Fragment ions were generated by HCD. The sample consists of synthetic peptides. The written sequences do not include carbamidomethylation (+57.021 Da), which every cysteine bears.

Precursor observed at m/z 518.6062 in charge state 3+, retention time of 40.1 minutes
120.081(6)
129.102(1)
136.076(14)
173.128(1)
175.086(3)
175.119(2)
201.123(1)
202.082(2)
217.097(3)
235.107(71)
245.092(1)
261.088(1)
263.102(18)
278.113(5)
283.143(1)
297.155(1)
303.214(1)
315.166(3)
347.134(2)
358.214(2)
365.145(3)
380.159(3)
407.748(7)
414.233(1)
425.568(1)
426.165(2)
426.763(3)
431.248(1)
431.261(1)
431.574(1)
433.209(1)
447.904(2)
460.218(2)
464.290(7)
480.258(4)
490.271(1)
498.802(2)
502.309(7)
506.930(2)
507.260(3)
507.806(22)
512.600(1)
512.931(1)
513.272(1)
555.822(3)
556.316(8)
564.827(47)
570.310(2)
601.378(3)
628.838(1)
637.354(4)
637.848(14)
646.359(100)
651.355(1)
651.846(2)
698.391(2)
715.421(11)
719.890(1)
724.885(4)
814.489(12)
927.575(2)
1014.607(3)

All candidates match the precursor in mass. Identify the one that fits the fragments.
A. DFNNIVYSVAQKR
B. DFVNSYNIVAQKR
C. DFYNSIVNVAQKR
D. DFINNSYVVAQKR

Option: C; peptide: DFYNSIVNVAQKR. The number of matched b and y ions is 7 for A, 7 for B, 17 for C and 7 for D.

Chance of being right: 99%
Ions assigned: 120.081 is F immonium, 136.076 is Y immonium, 173.128 is internal-SI-CO, 175.119 is y1, 201.123 is internal-SI, 202.082 is internal-NS, 235.107 is a2, 245.092 is b2-H2O, 263.102 is b2, 278.113 is internal-YN, 297.155 is internal-NSI-H2O, 303.214 is y2, 315.166 is internal-NSI, 347.134 is internal-YNS-H2O, 358.214 is y6(2+), 365.145 is internal-YNS, 407.748 is y7(2+), 414.233 is internal-NSIV, 426.165 is b3, 464.290 is y8(2+), 498.802 is y9-H2O(2+), 502.309 is y4, 507.806 is y9(2+), 512.600 is parent-H2O(3+), 512.931 is parent-NH3(3+), 555.822 is y10-H2O(2+), 556.316 is y10-NH3(2+), 564.827 is y10(2+), 601.378 is y5, 637.354 is y11-H2O(2+), 637.848 is y11-NH3(2+), 646.359 is y11(2+), 698.391 is y6-NH3, 715.421 is y6, 719.890 is y12(2+), 814.489 is y7, 927.575 is y8, 1014.607 is y9